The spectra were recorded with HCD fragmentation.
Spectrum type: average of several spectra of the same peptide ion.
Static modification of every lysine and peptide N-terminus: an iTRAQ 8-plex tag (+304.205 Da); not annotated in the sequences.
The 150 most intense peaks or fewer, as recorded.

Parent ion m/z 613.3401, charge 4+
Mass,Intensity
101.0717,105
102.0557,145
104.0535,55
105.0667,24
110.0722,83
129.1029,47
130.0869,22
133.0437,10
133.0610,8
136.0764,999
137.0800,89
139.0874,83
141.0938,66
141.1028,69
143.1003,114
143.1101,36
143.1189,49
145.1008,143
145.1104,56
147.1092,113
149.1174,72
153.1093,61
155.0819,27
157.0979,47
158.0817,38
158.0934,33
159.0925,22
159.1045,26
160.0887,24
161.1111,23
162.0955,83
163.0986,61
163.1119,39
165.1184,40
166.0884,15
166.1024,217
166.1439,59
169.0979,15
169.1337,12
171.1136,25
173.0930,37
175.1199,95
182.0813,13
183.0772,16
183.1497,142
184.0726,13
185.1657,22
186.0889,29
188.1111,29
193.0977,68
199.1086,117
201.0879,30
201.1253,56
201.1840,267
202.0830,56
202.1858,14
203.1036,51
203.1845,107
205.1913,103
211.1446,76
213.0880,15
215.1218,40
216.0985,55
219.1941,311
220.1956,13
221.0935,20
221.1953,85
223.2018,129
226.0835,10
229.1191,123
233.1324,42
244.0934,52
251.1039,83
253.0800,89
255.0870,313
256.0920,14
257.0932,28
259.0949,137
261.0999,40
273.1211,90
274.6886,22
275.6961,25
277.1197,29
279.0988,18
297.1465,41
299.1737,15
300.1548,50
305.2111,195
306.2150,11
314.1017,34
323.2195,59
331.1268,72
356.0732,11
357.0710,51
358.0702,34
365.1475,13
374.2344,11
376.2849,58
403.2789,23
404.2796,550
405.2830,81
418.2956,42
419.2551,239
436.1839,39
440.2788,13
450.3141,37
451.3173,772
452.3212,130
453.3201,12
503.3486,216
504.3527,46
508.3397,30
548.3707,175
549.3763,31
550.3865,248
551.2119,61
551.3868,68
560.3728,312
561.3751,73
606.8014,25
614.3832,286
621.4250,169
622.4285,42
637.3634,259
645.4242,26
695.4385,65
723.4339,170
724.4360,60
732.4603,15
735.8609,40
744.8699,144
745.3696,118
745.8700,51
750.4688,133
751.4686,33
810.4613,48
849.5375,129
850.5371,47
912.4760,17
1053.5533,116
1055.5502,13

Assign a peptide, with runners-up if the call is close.
VVGYSQDYSNAIVEAVK (confidence 0.99)

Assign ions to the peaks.
Imm-Q 101.07; Imm-E 102.06; Imm-Y 136.08; Imm-Y 13C 137.08; int. SNA 273.12; y2++ 275.70; int. NAI 299.17; int. VEA 300.15; tag ion 305.21; tag ion 13C 306.22; int. SQD 331.13; int. YSN 365.15; a1 376.28; b1 404.28; b1 13C 405.28; int. GYSQ 436.18; y1 451.32; y1 13C 452.32; y1 13C2 453.32; b2 503.35; b2 13C 504.35; y2 550.39; y2 13C 551.39; b3 560.37; b3 13C 561.38; y3 621.43; y3 13C 622.43; a4 695.44; b4 723.43; b4 13C 724.44; y4-H2O 732.46; y4 750.47; y4 13C 751.47; b5 810.46; y5 849.54; y5 13C 850.54; b7 1053.55

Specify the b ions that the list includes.
b1, b2, b3, b4, b5 and b7.

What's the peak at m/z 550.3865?
m/z 550.3865 corresponds to y2, i.e. the last 2 residues (VK), charge 1+.

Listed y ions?
y1, y2, y3, y4 and y5.

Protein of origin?
Glutamate/aspartate import solute-binding protein (gltI, P37902), residues 62 to 78.